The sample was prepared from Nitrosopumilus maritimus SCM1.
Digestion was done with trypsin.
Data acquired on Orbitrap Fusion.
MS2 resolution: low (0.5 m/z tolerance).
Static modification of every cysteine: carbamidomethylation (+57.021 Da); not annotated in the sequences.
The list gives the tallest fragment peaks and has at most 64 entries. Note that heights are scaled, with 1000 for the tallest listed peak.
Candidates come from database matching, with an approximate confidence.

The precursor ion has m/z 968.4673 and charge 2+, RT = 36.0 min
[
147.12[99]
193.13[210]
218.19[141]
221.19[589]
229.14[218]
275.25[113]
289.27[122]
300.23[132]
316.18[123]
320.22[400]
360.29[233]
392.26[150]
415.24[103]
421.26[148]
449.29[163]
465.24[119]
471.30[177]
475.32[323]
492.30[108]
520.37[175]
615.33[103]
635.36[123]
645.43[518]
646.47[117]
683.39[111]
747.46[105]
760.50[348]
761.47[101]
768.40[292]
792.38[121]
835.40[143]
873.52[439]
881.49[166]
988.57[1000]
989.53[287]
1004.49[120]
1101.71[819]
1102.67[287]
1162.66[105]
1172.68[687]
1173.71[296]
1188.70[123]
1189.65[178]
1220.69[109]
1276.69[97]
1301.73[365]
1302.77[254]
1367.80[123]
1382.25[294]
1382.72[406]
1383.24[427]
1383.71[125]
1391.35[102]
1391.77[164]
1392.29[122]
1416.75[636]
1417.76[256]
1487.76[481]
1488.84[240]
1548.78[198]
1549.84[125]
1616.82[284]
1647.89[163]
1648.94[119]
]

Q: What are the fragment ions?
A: 147.12 (y1 +K); 218.19 (y2 +A); 289.27 (y3 +A); 360.29 (y4 +A); 475.32 (y5 +D); 645.43 (y7 +GL); 760.50 (y8 +D); 873.52 (y9 +L); 988.57 (y10 +D); 1101.71 (y11 +L); 1172.68 (y12 +A); 1301.73 (y13 +E); 1416.75 (y14 +D); 1487.76 (y15 +A); 1616.82 (y16 +E); 221.19 (b2 +GY); 320.22 (b3 +V); 449.29 (b4 +E); 520.37 (b5 +A); 635.36 (b6 +D); 835.40 (b8 +EA); 1647.89 (b16); 193.13 (a2); 421.26 (a4); 492.30 (a5); 1548.78 (a15); 646.47 (y7 M+1); 761.47 (y8 M+1); 989.53 (y10 M+1); 1102.67 (y11 M+1); 1173.71 (y12 M+1); 1302.77 (y13 M+1); 1417.76 (y14 M+1); 1488.84 (y15 M+1); 1648.94 (b16 M+1)

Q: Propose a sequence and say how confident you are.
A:
1. GYVEADEALDLDGLDAAAK | 99%